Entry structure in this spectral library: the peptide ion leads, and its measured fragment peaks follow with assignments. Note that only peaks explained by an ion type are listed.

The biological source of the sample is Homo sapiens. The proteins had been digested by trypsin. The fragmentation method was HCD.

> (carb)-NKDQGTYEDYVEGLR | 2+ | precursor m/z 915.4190
136.076  0.099 imm. Y; 158.056  0.055 b1; 158.093  0.086 y1-NH3; 175.119  0.444 y1; 187.071  0.060 internal-EG; 244.093  0.072 internal-DQ
244.129  0.097 internal-KD; 268.140  0.075 b2-H2O; 269.124  0.342 b2-NH3; 286.149  0.074 b2; 288.203  0.051 y2; 301.114  0.042 internal-DQG
328.198  0.061 y3-NH3; 345.224  0.704 y3; 372.189  0.059 internal-KDQ; 383.166  0.154 b3-H2O; 384.151  0.430 b3-NH3; 401.178  0.305 b3
408.141  0.053 internal-YED; 457.243  0.064 y4-NH3; 474.267  0.294 y4; 511.224  0.040 b4-H2O; 512.205  0.079 b4-NH3; 529.237  0.048 b4
573.336  0.199 y5; 706.333  0.033 y12-H2O^2+; 736.398  1.000 y6; 827.887  0.049 y14-H2O^2+; 828.388  0.078 y14-NH3^2+; 834.404  0.036 y7-NH3
836.893  0.179 y14^2+; 851.425  0.435 y7; 906.905  0.098 p-NH3^2+; 962.456  0.056 y8-H2O; 980.468  0.412 y8; 1143.531  0.607 y9
1244.580  0.330 y10; 1283.589  0.112 y11-H2O; 1301.601  0.998 y11; 1411.655  0.127 y12-H2O; 1412.636  0.461 y12-NH3; 1429.659  0.440 y12
1526.673  0.071 y13-H2O; 1527.670  0.089 y13-NH3; 1544.687  0.561 y13
Estimated confidence: 0.99

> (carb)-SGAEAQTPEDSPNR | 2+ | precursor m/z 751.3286
101.071  0.037 imm. Q; 102.055  0.050 imm. E; 129.066  0.054 internal-GA; 170.056  0.152 b2-H2O; 175.119  0.046 y1; 188.067  0.153 b2
200.103  0.048 internal-AQ; 201.087  0.112 internal-AE; 230.113  0.064 internal-QT; 231.108  0.113 a3; 258.108  0.126 internal-GAE; 259.103  0.453 b3
272.124  0.048 internal-AEA; 301.150  0.077 internal-AQT; 311.136  0.043 internal-EAQ-H2O; 329.145  0.141 internal-EAQ; 342.130  0.024 internal-PED; 386.215  0.121 y3
388.146  0.480 b4; 407.689  0.025 y7^2+; 459.183  0.222 b5; 473.247  0.214 y4; 513.237  0.033 y9-H2O^2+; 548.754  0.051 y10-H2O^2+
587.243  0.029 b6; 588.276  0.058 y5; 671.265  0.051 b7-NH3; 677.307  0.037 y13-H2O^2+; 688.289  0.179 b7; 717.317  0.028 y6
742.323  0.057 p-H2O^2+; 814.369  1.000 y7; 897.403  0.027 y8-H2O; 915.416  0.597 y8; 1025.465  0.072 y9-H2O; 1026.454  0.055 y9-NH3
1043.475  0.273 y9; 1096.502  0.034 y10-H2O; 1097.491  0.024 y10-NH3; 1114.512  0.271 y10; 1243.556  0.109 y11
Estimated confidence: 0.99

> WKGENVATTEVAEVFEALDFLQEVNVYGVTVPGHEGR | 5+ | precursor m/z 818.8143
120.082  0.229 imm. F; 136.076  0.027 imm. Y; 159.093  0.031 imm. W; 201.088  0.043 internal-AE; 201.124  0.052 internal-VT; 214.119  0.122 internal-NV
232.143  0.023 y2; 235.108  0.028 internal-DF-CO; 242.151  0.020 internal-LQ; 258.111  0.043 internal-QE; 263.104  0.027 internal-DF; 277.117  0.094 internal-FE
300.157  0.041 internal-EVA; 326.663  0.134 y6^2+; 343.162  0.026 internal-ENV; 348.157  0.059 internal-FEA; 361.187  0.028 y3; 376.190  0.033 y7^2+
426.716  0.033 y8^2+; 447.223  0.032 internal-AEVF; 485.250  0.035 b9-H2O^2+; 504.768  0.037 y10^2+; 555.259  0.047 y5; 580.962  0.042 y16^3+
586.300  0.166 y11^2+; 608.313  0.027 b11^2+; 615.299  0.027 b5; 635.831  0.059 y12^2+; 643.827  0.037 b12^2+; 652.320  1.000 y6
692.854  0.037 y13^2+; 708.346  0.053 b13^2+; 714.357  0.101 b6; 742.391  0.135 y14^2+; 742.891  0.154 y14^2+ 13C; 751.384  0.056 y7
785.400  0.043 b7; 806.905  0.042 y15^2+; 852.440  0.295 y8; 861.935  0.046 y16-H2O^2+; 862.433  0.120 y16-NH3^2+; 870.939  0.125 y16^2+
886.442  0.035 b8; 927.492  0.108 y17^2+; 951.489  0.045 y9; 1008.527  0.238 y10; 1045.512  0.114 b19^2+; 1116.549  0.097 b10
1171.588  0.249 y11; 1215.613  0.044 b11; 1384.700  0.045 y13
Estimated confidence: 0.98

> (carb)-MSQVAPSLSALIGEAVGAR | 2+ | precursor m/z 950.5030
101.071  0.010 imm. Q; 104.053  0.034 imm. M; 147.059  0.040 a1; 175.054  0.285 b1; 175.119  0.036 y1; 216.098  0.134 internal-SQ
228.134  0.018 internal-QV; 244.075  0.015 b2-H2O; 262.086  0.042 b2; 297.155  0.010 internal-SQV-H2O; 298.176  0.014 internal-PSL; 299.172  0.037 internal-QVA
303.178  0.086 y3; 315.166  0.121 internal-SQV; 372.133  0.180 b3-H2O; 385.208  0.010 internal-PSLS; 386.203  0.100 internal-SQVA; 390.144  0.506 b3
402.246  0.019 y4; 461.218  0.068 a4; 471.204  0.027 b4-H2O; 472.184  0.014 b4-NH3; 473.285  0.048 y5; 489.212  0.584 b4
542.239  0.011 b5-H2O; 543.227  0.013 b5-NH3; 560.250  0.213 b5; 569.329  0.033 internal-PSLSAL; 602.328  0.018 y6; 659.347  0.202 y7
670.878  0.070 y14^2+; 706.398  0.070 y15^2+; 772.430  0.096 y8; 885.515  0.048 y9; 956.554  0.053 y10; 997.477  0.011 b10-H2O
1043.585  0.191 y11; 1156.669  0.013 y12; 1243.702  0.034 y13; 1340.754  1.000 y14; 1411.790  0.373 y15; 1510.868  0.057 y16
Estimated confidence: 0.99

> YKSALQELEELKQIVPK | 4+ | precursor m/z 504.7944
101.072  0.155 imm. Q; 102.056  0.100 imm. E; 129.103  0.413 y1-H2O; 130.087  0.056 y1-NH3; 131.082  0.045 internal-SA-CO; 136.077  0.327 imm. Y
147.114  0.133 y1; 159.077  0.045 internal-SA; 197.130  0.056 internal-VP; 215.141  0.110 internal-EL-CO; 225.125  0.029 internal-EL-H2O; 226.156  0.154 y2-H2O
227.141  0.024 y2-NH3; 241.082  0.053 internal-EE-H2O; 242.151  0.051 internal-LQ; 243.135  0.068 internal-EL; 244.167  1.000 y2; 258.109  0.017 internal-QE
259.093  0.058 internal-EE; 275.141  0.033 b2-NH3; 292.167  0.082 b2; 341.220  0.037 internal-QIV; 343.236  0.081 y3; 354.168  0.053 internal-ELE-H2O
372.179  0.064 internal-ELE; 400.258  0.032 internal-KSAL; 413.283  0.034 y7^2+; 450.237  0.174 b4; 468.799  0.036 y8-H2O^2+; 469.316  0.114 internal-KQIV
477.805  0.035 y8^2+; 533.326  0.086 y9-H2O^2+; 533.819  0.044 y9-NH3^2+; 535.329  0.027 a5; 542.329  0.097 y9^2+; 545.308  0.017 b5-H2O
563.324  0.106 b5; 584.384  0.076 y5; 598.870  0.143 y10^2+; 654.379  0.050 y11-H2O^2+; 663.390  0.143 y11^2+; 691.378  0.034 b6
712.473  0.085 y6; 718.415  0.038 y12-H2O^2+; 718.914  0.102 y12-NH3^2+; 727.417  0.046 y12^2+; 803.397  0.033 b7-NH3; 820.424  0.053 b7
825.555  0.044 y7; 854.483  0.017 y15-NH3^2+; 954.592  0.060 y8
Estimated confidence: 0.99